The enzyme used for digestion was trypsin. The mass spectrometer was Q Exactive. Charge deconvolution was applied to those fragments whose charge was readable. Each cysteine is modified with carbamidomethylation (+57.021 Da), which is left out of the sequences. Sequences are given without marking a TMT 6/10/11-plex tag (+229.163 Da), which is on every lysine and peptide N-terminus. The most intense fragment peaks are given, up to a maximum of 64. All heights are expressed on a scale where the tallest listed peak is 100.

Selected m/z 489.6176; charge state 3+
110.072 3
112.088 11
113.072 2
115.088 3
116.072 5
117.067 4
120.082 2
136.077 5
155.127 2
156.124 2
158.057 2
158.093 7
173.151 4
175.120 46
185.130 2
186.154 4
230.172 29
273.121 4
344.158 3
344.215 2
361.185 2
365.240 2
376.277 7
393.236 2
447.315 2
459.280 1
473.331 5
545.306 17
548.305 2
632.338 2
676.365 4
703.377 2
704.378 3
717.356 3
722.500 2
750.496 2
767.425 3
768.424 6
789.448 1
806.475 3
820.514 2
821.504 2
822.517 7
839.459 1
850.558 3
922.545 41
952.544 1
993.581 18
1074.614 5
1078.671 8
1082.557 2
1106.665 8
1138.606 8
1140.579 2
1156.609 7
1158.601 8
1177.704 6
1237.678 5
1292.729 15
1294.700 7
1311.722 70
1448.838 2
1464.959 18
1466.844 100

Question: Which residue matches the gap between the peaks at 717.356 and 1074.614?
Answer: The separation is 357.258, consistent with lysine (K) with a TMT 6/10/11-plex tag at residue mass 357.258.

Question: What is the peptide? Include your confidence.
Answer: YKGDAIADR 99%

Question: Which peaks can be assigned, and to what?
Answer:
175.120  y_1 +R
361.185  y_3 +AD
545.306  y_5 +AI
717.356  y_7 +GD
1074.614  y_8 +K
393.236  b_1 +Y
750.496  b_2 +K
922.545  b_4 +GD
993.581  b_5 +A
1106.665  b_6 +I
1177.704  b_7 +A
1292.729  b_8 +D
158.093  y_1-NH3
273.121  y_2-NH3
344.158  y_3-NH3
365.240  a_1
722.500  a_2
1078.671  a_6
1466.844  parent
112.088  immonium R-NH3
136.077  immonium Y
230.172  intact tag

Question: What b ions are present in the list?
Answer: b1, b2, b4, b5, b6, b7 and b8.

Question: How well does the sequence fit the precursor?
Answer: Theoretical m/z 489.6171; mass error +1.0 ppm.

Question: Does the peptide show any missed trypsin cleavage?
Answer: 1, on the C-terminal side of K2.